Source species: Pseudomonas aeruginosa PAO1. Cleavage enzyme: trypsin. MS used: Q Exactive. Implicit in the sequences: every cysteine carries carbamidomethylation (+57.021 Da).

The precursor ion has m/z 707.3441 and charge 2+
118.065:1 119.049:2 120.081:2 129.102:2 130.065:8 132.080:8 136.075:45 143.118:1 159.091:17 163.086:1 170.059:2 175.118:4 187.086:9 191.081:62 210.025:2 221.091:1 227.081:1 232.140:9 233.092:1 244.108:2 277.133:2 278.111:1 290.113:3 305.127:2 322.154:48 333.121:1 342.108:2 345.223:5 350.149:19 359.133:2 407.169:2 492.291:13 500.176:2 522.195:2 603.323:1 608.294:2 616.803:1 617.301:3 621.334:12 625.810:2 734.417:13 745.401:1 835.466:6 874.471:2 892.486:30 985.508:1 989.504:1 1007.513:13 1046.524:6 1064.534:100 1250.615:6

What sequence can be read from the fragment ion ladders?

Charge 2+ and m/z 707.3441 put the neutral mass of the precursor at 1412.674 Da.

y series, C-terminal residue first, counted from water plus a proton (19.018):
y1 175.118: +156.100 = R
y2 232.140: +57.022 = G
y3 345.223: +113.083 = L/I
y4 492.291: +147.068 = F
y5 621.334: +129.043 = E
y6 734.417: +113.083 = L/I
y7 835.466: +101.049 = T
y8 892.486: +57.020 = G
y9 1007.513: +115.027 = D
y10 1064.534: +57.021 = G
y11 1250.615: +186.081 = W
Subtracting the last y ion from MH+: 163.07 = Y

With a proton (1.007) as the starting point, the b ladder from the N-terminus reads:
b2 350.149: +349.142 = perhaps W + Y (order unknown)
b3 407.169: +57.020 = G
b4 522.195: +115.026 = D

Calculated mass 1412.672 Da; matched peptide YWGDGTLEFLGR. Note that the steps do not separate L from I.

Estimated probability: 99%
Peak labels: {"imm F": 120.081, "imm Y": 136.075, "imm W": 159.091, "y1": 175.118, "y2": 232.140, "internal WG": 244.108, "a2": 322.154, "y3": 345.223, "b2": 350.149, "internal WGD": 359.133, "b3": 407.169, "y4": 492.291, "b4": 522.195, "y5-H2O": 603.323, "y11-H2O(2+)": 616.803, "y11-NH3(2+)": 617.301, "y5": 621.334, "y11(2+)": 625.810, "y6": 734.417, "y7": 835.466, "y8-H2O": 874.471, "y8": 892.486, "y9-H2O": 989.504, "y9": 1007.513, "y10-H2O": 1046.524, "y10": 1064.534, "y11": 1250.615}